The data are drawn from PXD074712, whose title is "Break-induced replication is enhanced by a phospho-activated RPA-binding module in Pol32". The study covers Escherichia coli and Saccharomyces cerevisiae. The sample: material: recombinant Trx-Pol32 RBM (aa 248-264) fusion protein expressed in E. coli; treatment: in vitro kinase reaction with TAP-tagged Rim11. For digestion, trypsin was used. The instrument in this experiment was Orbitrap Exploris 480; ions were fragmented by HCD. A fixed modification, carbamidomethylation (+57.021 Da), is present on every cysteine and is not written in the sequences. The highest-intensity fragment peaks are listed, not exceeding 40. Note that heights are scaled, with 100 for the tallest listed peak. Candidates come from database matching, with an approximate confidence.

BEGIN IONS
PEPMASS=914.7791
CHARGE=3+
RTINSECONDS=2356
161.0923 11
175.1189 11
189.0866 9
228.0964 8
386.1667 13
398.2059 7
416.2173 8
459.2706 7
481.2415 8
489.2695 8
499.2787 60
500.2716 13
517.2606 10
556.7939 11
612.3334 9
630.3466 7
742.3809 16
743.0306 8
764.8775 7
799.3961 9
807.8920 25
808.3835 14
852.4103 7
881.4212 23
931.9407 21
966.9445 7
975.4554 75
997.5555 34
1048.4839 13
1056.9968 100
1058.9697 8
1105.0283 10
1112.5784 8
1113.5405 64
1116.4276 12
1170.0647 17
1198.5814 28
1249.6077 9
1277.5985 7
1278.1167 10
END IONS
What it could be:
- TSGTGLLYSTFSHYDDVRPGEVGQR (0.99)
Mods: none; Error: +4.0 ppm; Share of listed intensity explained: 84%; Cleavages seen: 14 of 24; From protein: Large ribosomal subunit assembly factor BipA (bipA, P0A3B3); Organism: Escherichia coli; Neutral mass: 2741.315 Da; Cleavage: one end was not made by the enzyme; Residues the ladder does not order: T1-S2, G3-T4, S12-D15, V17-R18, P19-E21, V22-Q24
Explained peaks: 175.1189 [y1+], 459.2706 [y4+], 742.3809 [y7+], 997.5555 [y9+], 499.2787 [y9++], 1112.5784 [y10+], 556.7939 [y10++], 807.8920 [y14++], 881.4212 [y15++], 931.9407 [y16++], 975.4554 [y17++], 1056.9968 [y18++], 1113.5405 [y19++], 1170.0647 [y20++], 1198.5814 [y21++], 1277.5985 [y23++], 189.0866 [b2+], 517.2606 [b6+], 630.3466 [b7+], 966.9445 [y17-NH3++], 1048.4839 [y18-NH3++], 1105.0283 [y19-NH3++], 228.0964 [b3-H2O+], 386.1667 [b5-H2O+], 612.3334 [b7-H2O+], 161.0923 [a2+], 489.2695 [a6+]